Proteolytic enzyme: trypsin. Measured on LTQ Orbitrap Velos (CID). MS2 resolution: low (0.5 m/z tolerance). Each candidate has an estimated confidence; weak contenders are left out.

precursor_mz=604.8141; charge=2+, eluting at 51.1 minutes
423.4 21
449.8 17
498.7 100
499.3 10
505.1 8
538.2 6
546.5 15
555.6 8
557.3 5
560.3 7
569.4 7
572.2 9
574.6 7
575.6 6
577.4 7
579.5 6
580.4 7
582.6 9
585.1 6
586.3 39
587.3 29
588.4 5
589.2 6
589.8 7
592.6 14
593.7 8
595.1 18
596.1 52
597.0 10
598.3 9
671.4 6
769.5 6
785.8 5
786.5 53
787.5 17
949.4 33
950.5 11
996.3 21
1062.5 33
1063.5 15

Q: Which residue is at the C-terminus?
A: K, that is, lysine.

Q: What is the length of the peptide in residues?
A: The peptide is 10 residues long.

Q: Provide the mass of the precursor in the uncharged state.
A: The expression (m/z − 1.00728) × 2 evaluates to 1207.614 Da.

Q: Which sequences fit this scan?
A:
1. RAESLNDYLK 98%

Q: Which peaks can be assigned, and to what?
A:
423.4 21 y3
449.8 17 unknown
498.7 100 unknown
499.3 10 unknown
505.1 8 unknown
538.2 6 y4
546.5 15 unknown
555.6 8 unknown
557.3 5 b5
560.3 7 unknown
569.4 7 unknown
572.2 9 unknown
574.6 7 unknown
575.6 6 unknown
577.4 7 unknown
579.5 6 unknown
580.4 7 unknown
582.6 9 unknown
585.1 6 unknown
586.3 39 unknown
587.3 29 unknown
588.4 5 unknown
589.2 6 unknown
589.8 7 unknown
592.6 14 unknown
593.7 8 unknown
595.1 18 unknown
596.1 52 precursor-H2O^2
597.0 10 unknown
598.3 9 unknown
671.4 6 b6
769.5 6 b7-NH3
785.8 5 unknown
786.5 53 b7
787.5 17 b7 isotope
949.4 33 b8
950.5 11 b8 isotope
996.3 21 unknown
1062.5 33 b9
1063.5 15 b9 isotope

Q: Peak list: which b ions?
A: b5, b6, b7, b8 and b9.